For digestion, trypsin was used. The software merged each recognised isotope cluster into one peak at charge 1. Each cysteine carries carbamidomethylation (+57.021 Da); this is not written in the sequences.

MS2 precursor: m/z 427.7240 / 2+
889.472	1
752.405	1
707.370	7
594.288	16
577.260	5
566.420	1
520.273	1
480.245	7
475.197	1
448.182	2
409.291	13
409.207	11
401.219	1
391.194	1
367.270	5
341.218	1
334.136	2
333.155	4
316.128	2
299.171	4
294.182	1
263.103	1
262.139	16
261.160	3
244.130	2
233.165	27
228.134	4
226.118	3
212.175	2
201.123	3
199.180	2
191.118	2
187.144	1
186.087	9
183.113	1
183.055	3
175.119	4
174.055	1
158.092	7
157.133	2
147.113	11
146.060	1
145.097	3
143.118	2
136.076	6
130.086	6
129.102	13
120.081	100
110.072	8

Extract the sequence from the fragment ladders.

In neutral form, the 2+ precursor at m/z 427.7240 has a mass of 853.433 Da.

Here is the y series, read from the C-terminus and starting from water plus a proton (19.018):
y1 147.113: +128.095 = K
y2 262.139: +115.026 = D
y3 409.207: +147.068 = F
y4 480.245: +71.038 = A
y5 594.288: +114.043 = N
y6 707.370: +113.082 = L/I
Going from the last y ion to the whole peptide (MH+): 147.07 = F

The matched peptide is FLNAFDK, calculated mass 853.433 Da. Telling L from I takes more than these masses.

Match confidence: confident
Peak labels: y1 = 147.11, y2 = 262.14, y3 = 409.21, y4 = 480.25, y5 = 594.29, y6 = 707.37, b2 = 261.16, y1-H2O = 129.10, y1-NH3 = 130.09, y2-H2O = 244.13, y3-H2O = 391.19, y5-NH3 = 577.26, a2 = 233.17, int. NA-CO = 158.09, int. NA = 186.09, int. LN = 228.13, int. FD = 263.10, int. LNA = 299.17, int. NAF = 333.16, int. NAFD = 448.18, imm F = 120.08